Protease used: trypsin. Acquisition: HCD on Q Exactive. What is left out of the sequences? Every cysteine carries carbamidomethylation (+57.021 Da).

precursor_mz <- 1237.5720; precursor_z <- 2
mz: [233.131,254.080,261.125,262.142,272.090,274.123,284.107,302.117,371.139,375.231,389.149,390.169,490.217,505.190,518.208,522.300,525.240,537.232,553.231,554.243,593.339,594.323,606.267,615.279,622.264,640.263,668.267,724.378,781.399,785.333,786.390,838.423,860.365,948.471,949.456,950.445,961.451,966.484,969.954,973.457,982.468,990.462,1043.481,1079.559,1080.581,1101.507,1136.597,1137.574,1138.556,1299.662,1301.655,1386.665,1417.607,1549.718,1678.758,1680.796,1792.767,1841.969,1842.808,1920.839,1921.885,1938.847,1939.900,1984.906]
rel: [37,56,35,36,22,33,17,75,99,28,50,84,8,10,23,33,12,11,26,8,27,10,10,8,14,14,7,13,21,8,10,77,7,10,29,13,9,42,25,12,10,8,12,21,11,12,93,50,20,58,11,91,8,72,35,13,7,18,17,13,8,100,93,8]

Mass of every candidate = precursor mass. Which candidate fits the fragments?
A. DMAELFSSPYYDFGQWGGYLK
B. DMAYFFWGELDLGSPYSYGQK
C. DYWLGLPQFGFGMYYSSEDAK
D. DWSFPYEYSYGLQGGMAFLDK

Option D.

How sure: confident
Marked peaks: 371.139 = b3-H2O | 1136.597 = y11 | 1386.665 = y13 | 390.169 = PYE internal | 838.423 = y8 | 302.117 = b2 | 1549.718 = y14 | 1299.662 = y12 | 389.149 = b3 | 966.484 = y9 | 233.131 = PY-CO internal | 262.142 = y2 | 261.125 = PY internal | 1678.758 = y15 | 274.123 = a2 | 522.300 = y4 | 949.456 = y9-NH3 | 375.231 = y3 | 593.339 = y5 | 553.231 = PYEY internal | 969.954 = y17^2 | 518.208 = b4-H2O | 1079.559 = y10 | 781.399 = y7 | 284.107 = b2-H2O | 724.378 = y6 | 1043.481 = y18^2 | 948.471 = y9-H2O | 961.451 = y17-NH3^2 | 1921.885 = y17-NH3